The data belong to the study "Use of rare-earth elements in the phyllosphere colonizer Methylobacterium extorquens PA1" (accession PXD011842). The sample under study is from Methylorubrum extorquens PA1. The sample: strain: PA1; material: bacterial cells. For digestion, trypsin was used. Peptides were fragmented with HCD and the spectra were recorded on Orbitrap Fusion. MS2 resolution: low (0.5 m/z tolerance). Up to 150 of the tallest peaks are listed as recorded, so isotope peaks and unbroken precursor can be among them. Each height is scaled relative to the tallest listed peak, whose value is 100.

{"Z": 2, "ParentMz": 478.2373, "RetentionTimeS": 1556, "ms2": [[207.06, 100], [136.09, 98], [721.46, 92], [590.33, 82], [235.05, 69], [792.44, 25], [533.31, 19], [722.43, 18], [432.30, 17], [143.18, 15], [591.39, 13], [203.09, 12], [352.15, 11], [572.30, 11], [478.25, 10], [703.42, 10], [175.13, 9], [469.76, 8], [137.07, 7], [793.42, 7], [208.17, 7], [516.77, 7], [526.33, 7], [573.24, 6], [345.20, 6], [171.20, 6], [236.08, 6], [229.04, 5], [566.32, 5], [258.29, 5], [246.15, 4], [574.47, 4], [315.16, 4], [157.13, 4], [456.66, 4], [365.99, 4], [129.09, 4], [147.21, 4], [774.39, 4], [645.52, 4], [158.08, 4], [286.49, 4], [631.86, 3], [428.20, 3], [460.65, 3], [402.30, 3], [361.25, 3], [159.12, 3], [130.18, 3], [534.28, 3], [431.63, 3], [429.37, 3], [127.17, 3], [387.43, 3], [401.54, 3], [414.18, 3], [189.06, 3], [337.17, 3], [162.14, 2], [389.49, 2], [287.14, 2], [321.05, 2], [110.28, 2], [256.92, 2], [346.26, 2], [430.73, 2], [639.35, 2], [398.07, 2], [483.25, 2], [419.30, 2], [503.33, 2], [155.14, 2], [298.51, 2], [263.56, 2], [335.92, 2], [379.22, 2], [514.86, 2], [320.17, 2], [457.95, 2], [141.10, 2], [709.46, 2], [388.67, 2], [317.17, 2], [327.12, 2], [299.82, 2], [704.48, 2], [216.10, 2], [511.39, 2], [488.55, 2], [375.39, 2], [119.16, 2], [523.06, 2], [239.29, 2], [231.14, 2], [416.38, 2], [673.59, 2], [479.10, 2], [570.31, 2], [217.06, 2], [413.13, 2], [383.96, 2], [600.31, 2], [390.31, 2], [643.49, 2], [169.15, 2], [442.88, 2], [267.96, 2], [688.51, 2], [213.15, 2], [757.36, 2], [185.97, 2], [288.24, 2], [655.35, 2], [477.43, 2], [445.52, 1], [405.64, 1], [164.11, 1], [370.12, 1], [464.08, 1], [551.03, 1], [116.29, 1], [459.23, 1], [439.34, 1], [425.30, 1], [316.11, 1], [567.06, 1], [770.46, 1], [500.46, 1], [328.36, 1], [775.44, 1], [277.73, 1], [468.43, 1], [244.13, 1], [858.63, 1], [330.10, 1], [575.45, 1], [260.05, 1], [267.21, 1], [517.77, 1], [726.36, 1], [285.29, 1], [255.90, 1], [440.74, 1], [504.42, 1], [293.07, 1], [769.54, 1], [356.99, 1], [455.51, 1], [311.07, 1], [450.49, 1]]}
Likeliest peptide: YAMGTSVAR
Estimated confidence: 0.99
Runners-up: none in contention
Elemental formula: C40H66N12O13S; Precursor error: +0.8 ppm; Explained intensity: 54%; Bond coverage: 8 of 8; Source protein: Pyruvate dehydrogenase E1 component subunit alpha (pdhA, A0AAX3W968); Location: 201-209; Protein's organism: Methylorubrum extorquens; Precursor neutral mass: 954.460 Da; Stretches of unproven order: none
Peak labels: y1-H2O+ (157.13), y1+ (175.13), a2+ (207.06), b2+ (235.05), y2+ (246.15), y3+ (345.20), y7-H2O++ (352.15), y4+ (432.30), y5+ (533.31), y5+ 13C (534.28), y6-H2O+ (572.30), y6+ (590.33), y6+ 13C (591.39), y7-H2O+ (703.42), y7-H2O+ 13C (704.48), y7+ (721.46), y7+ 13C (722.43), y8-H2O+ (774.39), y8-H2O+ 13C (775.44), y8+ (792.44), y8+ 13C (793.42)